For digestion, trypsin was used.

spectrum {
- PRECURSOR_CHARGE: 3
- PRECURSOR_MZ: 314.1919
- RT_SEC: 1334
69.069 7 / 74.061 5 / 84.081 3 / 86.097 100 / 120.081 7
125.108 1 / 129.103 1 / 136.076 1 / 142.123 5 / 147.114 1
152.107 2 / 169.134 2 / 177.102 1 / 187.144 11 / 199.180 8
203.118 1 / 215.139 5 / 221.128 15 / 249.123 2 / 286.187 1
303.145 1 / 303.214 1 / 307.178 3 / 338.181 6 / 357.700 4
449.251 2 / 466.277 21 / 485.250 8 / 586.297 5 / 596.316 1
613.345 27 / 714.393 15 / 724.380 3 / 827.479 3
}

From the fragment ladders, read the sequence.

The neutral mass of the precursor (m/z 314.1919, 3+) is 939.554 Da.

y series, reading in from the C-terminus, initial value water plus a proton (19.018):
y1 147.114: +128.096 = K
y2 303.214: +156.100 = R
y3 466.277: +163.063 = Y
y4 613.345: +147.068 = F
y5 714.393: +101.048 = T
y6 827.479: +113.086 = L/I
Taking the last y ion from MH+ leaves 113.08 = L/I

The match is ILTFYRK (calculated mass 939.554 Da). Telling L from I takes more than these masses.

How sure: high, 99%
What each peak is: 86.097 (Imm-L/I); 613.345 (y4+); 466.277 (y3+); 221.128 (int. TF-CO); 714.393 (y5+); 187.144 (int. LT-CO); 199.180 (a2+); 120.081 (Imm-F); 74.061 (y1++); 215.139 (int. LT); 357.700 (y5++); 307.178 (y4++); 84.081 (Imm-K-NH3); 827.479 (y6+); 449.251 (y3-NH3+); 249.123 (int. TF); 136.076 (Imm-Y); 303.214 (y2+); 596.316 (y4-NH3+); 147.114 (y1+); 129.103 (y1-H2O+); 286.187 (y2-NH3+)